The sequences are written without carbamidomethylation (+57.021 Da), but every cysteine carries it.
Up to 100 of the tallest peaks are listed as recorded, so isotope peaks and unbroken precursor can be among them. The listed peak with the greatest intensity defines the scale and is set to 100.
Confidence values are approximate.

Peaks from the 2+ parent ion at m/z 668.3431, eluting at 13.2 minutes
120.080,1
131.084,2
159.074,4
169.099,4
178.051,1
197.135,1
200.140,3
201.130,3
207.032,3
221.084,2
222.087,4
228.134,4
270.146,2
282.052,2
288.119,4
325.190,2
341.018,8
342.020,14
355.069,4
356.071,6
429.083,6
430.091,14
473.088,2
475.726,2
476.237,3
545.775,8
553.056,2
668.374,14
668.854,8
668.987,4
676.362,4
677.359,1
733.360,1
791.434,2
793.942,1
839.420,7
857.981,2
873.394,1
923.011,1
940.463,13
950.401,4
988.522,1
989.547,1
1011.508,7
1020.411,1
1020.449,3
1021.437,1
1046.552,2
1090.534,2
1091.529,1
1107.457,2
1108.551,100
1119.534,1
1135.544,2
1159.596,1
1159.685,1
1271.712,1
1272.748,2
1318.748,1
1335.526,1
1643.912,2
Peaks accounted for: y4 (476.237), y6 +TV (676.362), y7 +Y (839.420), y8 +T (940.463), y9 +A (1011.508), y10 +P (1108.551), b3 +AGV (228.134), b4 +P (325.190), y10-H2O (1090.534), y10-H2O++ (545.775), a3 (200.140), int(PA) (169.099), int(PAT) (270.146), y10-H2O isotope (1091.529)
Peptide: AGVPATYTVEEAK (99%)
Modifications: none
Theoretical neutral mass: 1334.6718 Da
Precursor error: -0.1 ppm
Explained intensity: 52%
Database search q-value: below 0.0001
Neutral mass: 1334.672 Da
Order not shown by the fragments: A1-V3, T8-V9, E10-K13

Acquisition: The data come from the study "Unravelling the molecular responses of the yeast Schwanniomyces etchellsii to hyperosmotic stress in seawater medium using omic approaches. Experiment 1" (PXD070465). Schwanniomyces etchellsii was grown in freshwater-based (YPD) or seawater-based (SW-YPD) medium and sampled at different growth stages. Proteomes were compared to find molecular features behind its halotolerance. Experimental condition: organism: Schwanniomyces etchellsii; strain: CECT 11406; material: yeast cells. Proteins were proteolysed with trypsin. Mass spectrometer used: TripleTOF 6600+.